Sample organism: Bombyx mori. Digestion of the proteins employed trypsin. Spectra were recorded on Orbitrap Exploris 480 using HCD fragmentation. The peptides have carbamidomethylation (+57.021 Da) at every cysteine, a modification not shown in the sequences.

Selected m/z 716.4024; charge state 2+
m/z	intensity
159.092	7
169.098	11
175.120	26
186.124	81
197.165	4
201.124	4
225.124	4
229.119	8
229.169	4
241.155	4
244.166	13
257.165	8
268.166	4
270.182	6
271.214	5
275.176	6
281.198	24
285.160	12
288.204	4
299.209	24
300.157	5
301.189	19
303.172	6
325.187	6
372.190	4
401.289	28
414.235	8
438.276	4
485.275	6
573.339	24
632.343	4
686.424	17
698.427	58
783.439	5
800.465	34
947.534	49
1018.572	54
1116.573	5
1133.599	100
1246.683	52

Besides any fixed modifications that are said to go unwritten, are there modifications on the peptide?
None.

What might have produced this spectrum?
GKIDAFNLGDLLR
Posterior probability: 99%

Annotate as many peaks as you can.
169.098 b2-NH3+ | 175.120 y1+ | 186.124 b2+ | 201.124 internal ID-CO | 229.119 internal ID | 271.214 a3+ | 281.198 b3-H2O+ | 288.204 y2+ | 299.209 b3+ | 300.157 internal IDA | 401.289 y3+ | 414.235 b4+ | 485.275 b5+ | 573.339 y5+ | 632.343 b6+ | 686.424 y6+ | 783.439 y7-NH3+ | 800.465 y7+ | 947.534 y8+ | 1018.572 y9+ | 1116.573 y10-NH3+ | 1133.599 y10+ | 1246.683 y11+

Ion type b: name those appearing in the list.
b2, b3, b4, b5 and b6.

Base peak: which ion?
For m/z 1133.599, the assignment is y10+: the last 10 residues (DAFNLGDLLR), charge 1+.

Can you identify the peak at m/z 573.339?
You are looking at y5+ at m/z 573.339, which corresponds to the last 5 residues (GDLLR), charge 1+.

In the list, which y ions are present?
y1, y2, y3, y5, y6, y7, y8, y9, y10 and y11.